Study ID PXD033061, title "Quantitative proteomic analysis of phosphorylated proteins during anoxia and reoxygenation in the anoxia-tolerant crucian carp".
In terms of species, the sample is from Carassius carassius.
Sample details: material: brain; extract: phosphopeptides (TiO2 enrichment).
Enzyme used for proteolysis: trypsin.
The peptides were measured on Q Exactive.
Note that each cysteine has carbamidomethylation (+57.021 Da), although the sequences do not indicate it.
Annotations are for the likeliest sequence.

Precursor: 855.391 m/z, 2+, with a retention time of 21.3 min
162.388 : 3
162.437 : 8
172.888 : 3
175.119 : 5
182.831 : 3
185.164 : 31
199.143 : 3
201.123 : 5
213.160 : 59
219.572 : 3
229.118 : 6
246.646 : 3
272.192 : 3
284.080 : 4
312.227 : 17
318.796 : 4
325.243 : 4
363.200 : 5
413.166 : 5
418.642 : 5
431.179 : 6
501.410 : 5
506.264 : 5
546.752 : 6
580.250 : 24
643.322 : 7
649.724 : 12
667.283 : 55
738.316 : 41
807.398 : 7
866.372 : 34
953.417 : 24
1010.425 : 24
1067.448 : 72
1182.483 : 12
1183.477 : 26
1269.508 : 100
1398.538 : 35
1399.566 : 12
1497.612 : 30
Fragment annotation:
- y1, 175.119
- a2, 185.164
- internal VV, 199.143
- internal VE-CO, 201.123
- b2, 213.160
- internal VE, 229.118
- b3, 312.227
- y3, 363.200
- internal VESD, 431.179
- y5, 580.250
- b6, 643.322
- y6, 667.283
- y7, 738.316
- y8, 866.372
- y9, 953.417
- y10, 1010.425
- y11, 1067.448
- y12, 1182.483
- y13, 1269.508
- y14, 1398.538
- y15, 1497.612
Rank 1: IVVESDGGSQASGCTSR (prob. 99%)
Mods: only the fixed ones
Formula: C66H112N22O29S
Calculated monoisotopic mass: 1708.7686 Da
Intensity explained: 83%
Cleavages seen: 13 of 16
Protein match: Phosphatidylinositol 4-phosphate 5-kinase type-1 gamma-like isoform X1 (LOC113064880, A0A6P6M509)
Residues: 621-637
Precursor neutral mass: 1708.767 Da